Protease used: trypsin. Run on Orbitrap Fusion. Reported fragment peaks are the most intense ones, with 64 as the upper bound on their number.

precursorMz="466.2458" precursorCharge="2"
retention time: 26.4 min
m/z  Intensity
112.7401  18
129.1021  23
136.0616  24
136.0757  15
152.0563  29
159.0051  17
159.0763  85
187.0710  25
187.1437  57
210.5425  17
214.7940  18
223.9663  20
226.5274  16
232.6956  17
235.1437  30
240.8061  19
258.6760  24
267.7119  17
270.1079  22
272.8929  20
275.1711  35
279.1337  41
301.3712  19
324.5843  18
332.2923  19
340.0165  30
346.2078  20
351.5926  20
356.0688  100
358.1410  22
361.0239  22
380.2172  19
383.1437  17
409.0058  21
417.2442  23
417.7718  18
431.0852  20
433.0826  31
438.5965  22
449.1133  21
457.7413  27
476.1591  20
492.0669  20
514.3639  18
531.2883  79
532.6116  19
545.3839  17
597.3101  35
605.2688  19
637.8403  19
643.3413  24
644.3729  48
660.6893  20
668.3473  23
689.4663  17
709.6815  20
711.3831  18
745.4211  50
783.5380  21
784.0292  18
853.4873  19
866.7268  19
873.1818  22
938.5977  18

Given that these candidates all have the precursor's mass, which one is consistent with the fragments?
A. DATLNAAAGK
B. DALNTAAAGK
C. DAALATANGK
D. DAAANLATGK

Answer: A (DATLNAAAGK). Matched b and y ions stand at 7 for A, 5 for B, 2 for C and 2 for D.

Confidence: 99%
Marked peaks: y1-H2O at 129.1021 | a2 at 159.0763 | b2 at 187.0710 | b3-H2O at 270.1079 | y3 at 275.1711 | y4 at 346.2078 | y5 at 417.2442 | y6 at 531.2883 | y7 at 644.3729 | y8 at 745.4211